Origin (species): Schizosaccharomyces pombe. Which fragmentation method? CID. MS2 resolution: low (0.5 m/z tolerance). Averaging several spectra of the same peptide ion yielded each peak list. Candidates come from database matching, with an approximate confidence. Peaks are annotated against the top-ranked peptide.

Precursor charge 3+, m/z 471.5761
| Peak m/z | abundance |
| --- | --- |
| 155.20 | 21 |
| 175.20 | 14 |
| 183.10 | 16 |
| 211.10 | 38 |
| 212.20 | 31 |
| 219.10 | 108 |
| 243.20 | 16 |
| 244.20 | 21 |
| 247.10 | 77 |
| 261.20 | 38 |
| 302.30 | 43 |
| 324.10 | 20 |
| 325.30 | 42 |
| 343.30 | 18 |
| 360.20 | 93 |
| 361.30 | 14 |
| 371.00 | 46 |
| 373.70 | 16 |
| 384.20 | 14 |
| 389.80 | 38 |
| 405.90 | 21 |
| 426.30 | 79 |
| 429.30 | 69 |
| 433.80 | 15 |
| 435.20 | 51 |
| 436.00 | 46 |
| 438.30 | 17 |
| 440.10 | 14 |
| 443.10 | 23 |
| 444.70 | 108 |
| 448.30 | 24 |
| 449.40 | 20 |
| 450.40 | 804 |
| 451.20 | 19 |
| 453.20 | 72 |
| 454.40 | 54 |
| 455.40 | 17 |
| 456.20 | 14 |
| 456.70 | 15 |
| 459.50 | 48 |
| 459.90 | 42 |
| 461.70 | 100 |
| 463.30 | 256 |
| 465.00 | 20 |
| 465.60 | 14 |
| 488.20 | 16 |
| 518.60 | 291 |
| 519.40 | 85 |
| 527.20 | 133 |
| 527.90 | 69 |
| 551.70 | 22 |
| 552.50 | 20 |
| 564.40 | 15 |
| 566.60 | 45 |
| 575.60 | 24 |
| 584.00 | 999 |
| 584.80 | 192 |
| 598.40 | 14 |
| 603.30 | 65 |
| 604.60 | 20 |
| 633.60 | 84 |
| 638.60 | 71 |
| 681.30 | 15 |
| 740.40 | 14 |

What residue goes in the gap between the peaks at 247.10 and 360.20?
The gap equals 113.10 and corresponds to leucine or isoleucine (L/I), which has a residue mass of 113.08.

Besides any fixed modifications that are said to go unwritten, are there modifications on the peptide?
Yes. On the peptide: oxidation on M1 and oxidation on M10.

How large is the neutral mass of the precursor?
Applying (m/z − 1.00728) × 3 yields 1411.706 Da.

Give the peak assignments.
435.20	y3
603.30	y5
463.30	y8++
584.00	y10++
633.60	y11++
247.10	b2
360.20	b3
405.90	b7++
219.10	a2
527.20	b5-H2O or y9++
361.30	b3 M+1

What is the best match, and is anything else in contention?
M[+15.9949]VLQGQHPAM[+15.9949]IR
Assignment confidence: very strong

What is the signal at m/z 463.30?
The signal at m/z 463.30 corresponds to y8++, namely the last 8 residues (GQHPAMIR), charge 2+.

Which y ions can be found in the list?
y3, y5, y8, y10 and y11.